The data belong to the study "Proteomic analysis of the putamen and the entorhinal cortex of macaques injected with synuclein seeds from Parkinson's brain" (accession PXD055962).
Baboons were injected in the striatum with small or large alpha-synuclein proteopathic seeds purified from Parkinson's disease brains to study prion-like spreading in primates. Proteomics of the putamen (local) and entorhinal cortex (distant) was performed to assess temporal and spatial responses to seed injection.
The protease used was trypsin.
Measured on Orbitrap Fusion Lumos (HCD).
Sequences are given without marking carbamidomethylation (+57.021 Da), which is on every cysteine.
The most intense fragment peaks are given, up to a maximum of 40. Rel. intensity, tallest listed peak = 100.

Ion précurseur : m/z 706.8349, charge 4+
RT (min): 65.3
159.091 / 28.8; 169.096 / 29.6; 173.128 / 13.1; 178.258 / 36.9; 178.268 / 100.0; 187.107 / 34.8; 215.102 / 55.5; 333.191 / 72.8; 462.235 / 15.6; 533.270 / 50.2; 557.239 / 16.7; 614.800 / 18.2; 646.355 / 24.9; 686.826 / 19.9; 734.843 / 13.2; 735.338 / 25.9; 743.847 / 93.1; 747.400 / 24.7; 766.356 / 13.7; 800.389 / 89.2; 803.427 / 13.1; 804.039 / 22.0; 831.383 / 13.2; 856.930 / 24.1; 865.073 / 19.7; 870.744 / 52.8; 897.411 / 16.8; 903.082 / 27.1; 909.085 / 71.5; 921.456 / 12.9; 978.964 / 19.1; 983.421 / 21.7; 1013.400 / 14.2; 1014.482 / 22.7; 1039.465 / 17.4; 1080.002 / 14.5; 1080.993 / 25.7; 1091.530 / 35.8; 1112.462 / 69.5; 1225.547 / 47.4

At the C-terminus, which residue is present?
Lysine (K)

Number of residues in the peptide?
The peptide has 26 residues.

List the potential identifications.
VDTVNHMADELINSGHSDAATIAEWK [very high, 99%]

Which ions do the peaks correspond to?
imm(W) (159.091), a2 (187.107), b2 (215.102), y2 (333.191), y3 (462.235), y4 (533.270), y11^2+ (614.800), y5 (646.355), y13^2+ (686.826), y14-H2O^2+ (734.843), y14-NH3^2+ (735.338), y14^2+ (743.847), y6 (747.400), y15^2+ (800.389), y22^3+ (804.039), b24^3+ (831.383), y16^2+ (856.930), y24^3+ (870.744), y25^3+ (909.085), y17^2+ (921.456), y18^2+ (978.964), b9 (983.421), y19^2+ (1014.482), b20^2+ (1039.465), y20^2+ (1080.002), y10 (1091.530), b10 (1112.462), b11 (1225.547)

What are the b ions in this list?
b2, b9, b10, b11, b20 and b24.

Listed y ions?
y2, y3, y4, y5, y6, y10, y11, y13, y14, y15, y16, y17, y18, y19, y20, y22, y24 and y25.

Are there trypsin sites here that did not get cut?
The peptide contains none.

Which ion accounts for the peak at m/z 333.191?
The peak at m/z 333.191 is assigned to y2, which represents the last 2 residues (WK), charge 1+.